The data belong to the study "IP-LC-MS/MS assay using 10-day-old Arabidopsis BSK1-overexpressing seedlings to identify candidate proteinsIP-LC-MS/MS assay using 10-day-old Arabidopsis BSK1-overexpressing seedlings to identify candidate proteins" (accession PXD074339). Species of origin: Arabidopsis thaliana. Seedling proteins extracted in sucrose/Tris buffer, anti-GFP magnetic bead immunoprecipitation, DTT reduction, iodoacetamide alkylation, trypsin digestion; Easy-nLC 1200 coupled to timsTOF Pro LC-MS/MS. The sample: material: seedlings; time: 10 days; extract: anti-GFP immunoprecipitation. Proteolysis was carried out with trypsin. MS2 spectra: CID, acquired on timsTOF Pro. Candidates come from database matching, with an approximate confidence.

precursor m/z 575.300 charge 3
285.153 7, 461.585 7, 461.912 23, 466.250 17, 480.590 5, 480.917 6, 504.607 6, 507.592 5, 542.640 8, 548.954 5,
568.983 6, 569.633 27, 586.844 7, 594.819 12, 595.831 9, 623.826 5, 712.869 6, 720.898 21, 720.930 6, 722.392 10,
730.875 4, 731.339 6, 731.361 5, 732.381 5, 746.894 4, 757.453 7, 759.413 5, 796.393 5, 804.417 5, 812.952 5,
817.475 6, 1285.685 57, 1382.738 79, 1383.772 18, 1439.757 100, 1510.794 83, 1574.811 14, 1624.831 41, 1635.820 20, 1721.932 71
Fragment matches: 1439.757 (y13), 1510.794 (y14), 1382.738 (y12), 1285.685 (y11), 1624.831 (y15), 569.633 (parent-NH3+++), 466.250 (y4), 594.819 (y10++), 480.590 (y13+++), 804.417 (y15-NH3++), 746.894 (y14-H2O++)
Candidate: VNAGPPPPKREDGFSR
Reliability: 90%
Formula: C75H118N24O23; Share of listed intensity explained: 59%; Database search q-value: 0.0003; Residues whose order the peaks leave open: P7-D12, G13-R16